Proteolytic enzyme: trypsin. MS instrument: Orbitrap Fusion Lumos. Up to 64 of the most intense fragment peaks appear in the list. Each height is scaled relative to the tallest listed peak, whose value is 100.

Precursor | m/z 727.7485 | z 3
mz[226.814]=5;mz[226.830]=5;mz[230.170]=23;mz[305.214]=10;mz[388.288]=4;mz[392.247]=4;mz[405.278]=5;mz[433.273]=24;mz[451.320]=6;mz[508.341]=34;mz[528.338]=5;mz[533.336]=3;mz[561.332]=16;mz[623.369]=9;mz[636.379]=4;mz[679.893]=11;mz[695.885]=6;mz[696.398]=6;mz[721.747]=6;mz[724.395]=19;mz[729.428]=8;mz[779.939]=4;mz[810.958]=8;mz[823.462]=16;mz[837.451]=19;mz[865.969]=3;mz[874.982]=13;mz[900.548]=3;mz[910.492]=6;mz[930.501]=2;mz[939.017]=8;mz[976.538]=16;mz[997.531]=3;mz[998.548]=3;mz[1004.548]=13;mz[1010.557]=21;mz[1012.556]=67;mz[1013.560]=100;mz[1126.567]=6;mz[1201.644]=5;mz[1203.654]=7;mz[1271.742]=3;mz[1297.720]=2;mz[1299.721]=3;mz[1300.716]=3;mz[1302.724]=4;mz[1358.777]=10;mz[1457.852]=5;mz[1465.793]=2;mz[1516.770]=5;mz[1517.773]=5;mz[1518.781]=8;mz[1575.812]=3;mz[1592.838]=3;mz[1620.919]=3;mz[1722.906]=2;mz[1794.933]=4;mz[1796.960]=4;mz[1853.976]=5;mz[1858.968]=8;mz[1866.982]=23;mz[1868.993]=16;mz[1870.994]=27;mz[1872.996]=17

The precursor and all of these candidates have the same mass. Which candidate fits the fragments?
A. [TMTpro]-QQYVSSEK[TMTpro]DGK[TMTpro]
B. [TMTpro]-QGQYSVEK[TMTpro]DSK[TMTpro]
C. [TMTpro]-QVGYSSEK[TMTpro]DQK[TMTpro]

A, peptide [TMTpro]-QQYVSSEK[TMTpro]DGK[TMTpro].

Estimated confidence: secure, 99%
Identified fragments: intact tag = 305.214 | a1 = 405.278 | b1 = 433.273 | y1 = 451.320 | y2 = 508.341 | y4++ = 528.338 | a2 = 533.336 | b2 = 561.332 | y3 = 623.369 | y6++ = 636.379 | y7++ = 679.893 | a3 = 696.398 | parent-H2O+++ = 721.747 | b3 = 724.395 | y8++ = 729.428 | b8++ = 779.939 | y9++ = 810.958 | b4 = 823.462 | b9++ = 837.451 | b10++ = 865.969 | y10++ = 874.982 | b5 = 910.492 | b6 = 997.531 | b7 = 1126.567 | y6 = 1271.742 | y7 = 1358.777 | y8 = 1457.852 | y9 = 1620.919